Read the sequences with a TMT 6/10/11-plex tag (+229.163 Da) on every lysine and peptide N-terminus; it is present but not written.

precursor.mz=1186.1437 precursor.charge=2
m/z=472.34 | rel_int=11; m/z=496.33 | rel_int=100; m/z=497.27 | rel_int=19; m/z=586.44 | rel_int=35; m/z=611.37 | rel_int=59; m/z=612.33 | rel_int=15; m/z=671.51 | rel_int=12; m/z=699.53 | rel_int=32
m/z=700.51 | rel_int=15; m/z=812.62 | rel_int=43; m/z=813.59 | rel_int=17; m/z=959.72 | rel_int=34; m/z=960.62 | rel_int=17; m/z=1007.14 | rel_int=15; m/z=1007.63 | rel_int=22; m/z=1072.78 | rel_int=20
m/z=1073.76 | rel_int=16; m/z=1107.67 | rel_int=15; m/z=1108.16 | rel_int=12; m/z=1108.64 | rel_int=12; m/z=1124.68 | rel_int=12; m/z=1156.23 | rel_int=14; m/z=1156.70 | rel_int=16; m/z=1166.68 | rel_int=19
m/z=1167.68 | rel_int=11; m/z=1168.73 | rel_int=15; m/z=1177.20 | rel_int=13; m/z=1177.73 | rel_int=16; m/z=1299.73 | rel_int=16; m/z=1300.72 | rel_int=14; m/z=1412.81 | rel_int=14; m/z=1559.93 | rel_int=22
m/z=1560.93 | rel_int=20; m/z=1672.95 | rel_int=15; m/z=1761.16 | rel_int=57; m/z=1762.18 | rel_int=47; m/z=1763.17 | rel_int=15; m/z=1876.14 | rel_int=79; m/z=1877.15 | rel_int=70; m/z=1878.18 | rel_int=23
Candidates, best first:
#1 ELNILFLN(deam)KTDN(deam)GTYR | 65%
Fragment annotation:
496.33: y4
611.37: y5
1299.73: y9
1412.81: y10
1559.93: y11
1672.95: y12
1007.14: y15^2
472.34: b2
586.44: b3
699.53: b4
812.62: b5
959.72: b6
1072.78: b7
1761.16: b11
1876.14: b12
1166.68: y8-H2O
671.51: a4
1177.20: parent-H2O^2
497.27: y4 iso1
612.33: y5 iso1
700.51: b4 iso1
813.59: b5 iso1
960.62: b6 iso1
1073.76: b7 iso1
1300.72: y9 iso1
1560.93: y11 iso1
1762.18: b11 iso1
1877.15: b12 iso1

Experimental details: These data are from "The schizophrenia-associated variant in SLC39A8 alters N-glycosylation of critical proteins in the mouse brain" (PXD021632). This sample is of Mus musculus origin. Recorded for this sample: material: cerebral cortex; time: adult; extract: N-glycopeptides (HILIC and multi-lectin enrichment, PNGase F deglycosylated); fraction: 9. The digestion used trypsin. Spectra from Orbitrap Fusion Lumos, fragmentation method CID. MS2 resolution: low (0.5 m/z tolerance).